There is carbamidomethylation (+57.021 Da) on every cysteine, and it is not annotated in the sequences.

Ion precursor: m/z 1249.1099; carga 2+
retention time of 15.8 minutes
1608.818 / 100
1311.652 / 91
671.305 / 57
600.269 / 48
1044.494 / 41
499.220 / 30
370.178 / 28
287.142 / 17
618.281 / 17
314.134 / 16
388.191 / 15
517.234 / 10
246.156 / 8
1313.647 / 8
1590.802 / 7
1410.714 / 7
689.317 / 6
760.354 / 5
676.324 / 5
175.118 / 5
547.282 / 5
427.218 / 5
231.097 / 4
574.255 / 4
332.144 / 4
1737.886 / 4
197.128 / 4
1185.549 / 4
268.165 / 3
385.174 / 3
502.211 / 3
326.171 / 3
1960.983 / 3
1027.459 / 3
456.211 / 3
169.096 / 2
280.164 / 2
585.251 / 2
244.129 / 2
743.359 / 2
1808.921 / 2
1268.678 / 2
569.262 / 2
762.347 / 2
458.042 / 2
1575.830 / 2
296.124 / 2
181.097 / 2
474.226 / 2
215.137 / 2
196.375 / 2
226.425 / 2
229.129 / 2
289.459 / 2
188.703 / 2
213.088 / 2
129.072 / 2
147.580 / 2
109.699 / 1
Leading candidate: [+42.0106]-MITETAAEPTVPAVPAAEEATEAR (confidence 99%)
Molecular formula: C106H173N27O40S
Mass error: -0.1 ppm
Bond coverage: 14 of 23
Observed mass: 2496.205 Da
Fragment ions:
1608.818 / 100 y(16)
1311.652 / 91 y(13)
671.305 / 57 b(6)-H2O
600.269 / 48 b(5)-H2O
1044.494 / 41 y(10)
499.220 / 30 b(4)-H2O
370.178 / 28 b(3)-H2O
287.142 / 17 b(2)
618.281 / 17 b(5)
314.134 / 16 TET-H2O internal
388.191 / 15 b(3)
517.234 / 10 b(4)
246.156 / 8 y(2)
1313.647 / 8 ?
1590.802 / 7 y(16)-H2O
1410.714 / 7 y(14)
689.317 / 6 b(6)
760.354 / 5 b(7)
676.324 / 5 y(6)
175.118 / 5 y(1)
547.282 / 5 y(5)
427.218 / 5 EPTV internal
231.097 / 4 TE internal
574.255 / 4 ?
332.144 / 4 TET internal
1737.886 / 4 y(17)
197.128 / 4 VP internal
1185.549 / 4 ?
268.165 / 3 VPA internal
385.174 / 3 ?
502.211 / 3 ?
326.171 / 3 ?
1960.983 / 3 ?
1027.459 / 3 y(10)-NH3
456.211 / 3 ?
169.096 / 2 PA internal
280.164 / 2 ?
585.251 / 2 ?
244.129 / 2 TAA internal
743.359 / 2 ?
1808.921 / 2 y(18)
1268.678 / 2 ?
569.262 / 2 ?
762.347 / 2 ?
458.042 / 2 ?
1575.830 / 2 ?
296.124 / 2 ?
181.097 / 2 ?
474.226 / 2 ?
215.137 / 2 IT internal
196.375 / 2 ?
226.425 / 2 ?
229.129 / 2 y(2)-NH3
289.459 / 2 ?
188.703 / 2 ?
213.088 / 2 TE-H2O internal
129.072 / 2 ?
147.580 / 2 ?
109.699 / 1 ?

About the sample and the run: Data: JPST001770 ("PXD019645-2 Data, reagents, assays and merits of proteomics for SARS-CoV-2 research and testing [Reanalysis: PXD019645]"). Enzyme used for proteolysis: trypsin. MS/MS acquired on Orbitrap Fusion Lumos.